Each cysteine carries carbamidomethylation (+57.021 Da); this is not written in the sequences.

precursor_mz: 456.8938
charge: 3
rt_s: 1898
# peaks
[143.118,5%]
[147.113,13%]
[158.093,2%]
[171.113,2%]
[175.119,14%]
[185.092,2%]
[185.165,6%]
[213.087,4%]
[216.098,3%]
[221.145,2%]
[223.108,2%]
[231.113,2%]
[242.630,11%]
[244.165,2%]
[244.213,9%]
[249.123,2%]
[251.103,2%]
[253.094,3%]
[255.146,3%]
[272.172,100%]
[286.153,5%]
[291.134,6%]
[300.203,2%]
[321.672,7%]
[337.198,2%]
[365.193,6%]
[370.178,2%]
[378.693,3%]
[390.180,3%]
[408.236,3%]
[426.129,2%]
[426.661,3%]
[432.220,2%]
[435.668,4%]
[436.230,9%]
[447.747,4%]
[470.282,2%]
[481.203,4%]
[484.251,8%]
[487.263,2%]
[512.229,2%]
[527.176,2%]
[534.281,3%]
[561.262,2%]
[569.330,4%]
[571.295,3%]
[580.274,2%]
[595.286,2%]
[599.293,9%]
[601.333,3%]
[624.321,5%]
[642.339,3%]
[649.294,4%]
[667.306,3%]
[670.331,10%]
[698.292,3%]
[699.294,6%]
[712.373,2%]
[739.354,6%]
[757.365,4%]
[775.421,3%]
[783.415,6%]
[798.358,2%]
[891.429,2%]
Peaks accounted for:
175.119 → y1 +R
272.172 → y2 +P
484.251 → y4 +PD
242.630 → y4²⁺
365.193 → b4
436.230 → b5 +A
599.293 → b6 +Y
670.331 → b7 +A
757.365 → b8 +S
158.093 → y1-NH3
255.146 → y2-NH3
595.286 → y5-NH3
739.354 → b8-H2O
337.198 → a4
408.236 → a5
571.295 → a6
642.339 → a7
143.118 → int GI-CO
171.113 → int GI
185.092 → int PD-CO
213.087 → int PD
216.098 → int SQ
Top candidate: GGIHAYASQPDPR
Match probability: 99%
Close rivals: none
Formula: C59H89N19O19
Precursor mass error: +1.0 ppm
Cleavages seen: 8 of 12
Neutral mass: 1367.660 Da
Residues the ladder does not order: G1-H4, P10-D11
Looks chimeric with: HDLDVSVK [z=2] - y1 147.113, b2 253.094, b4 481.203, b5 580.274, b6 667.306, y7 775.421

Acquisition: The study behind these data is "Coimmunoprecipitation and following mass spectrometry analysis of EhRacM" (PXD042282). This sample is of Entamoeba histolytica HM-1:IMSS origin. Conditions of this sample: strain: HM-1:IMSS; material: trophozoites; genotype: empty vector (pEhEx-HA mock); treatment: DSP crosslinking; medium: BIS medium; extract: anti-HA co-immunoprecipitation eluate. The protease here was trypsin. The spectra were recorded on Orbitrap Fusion Lumos.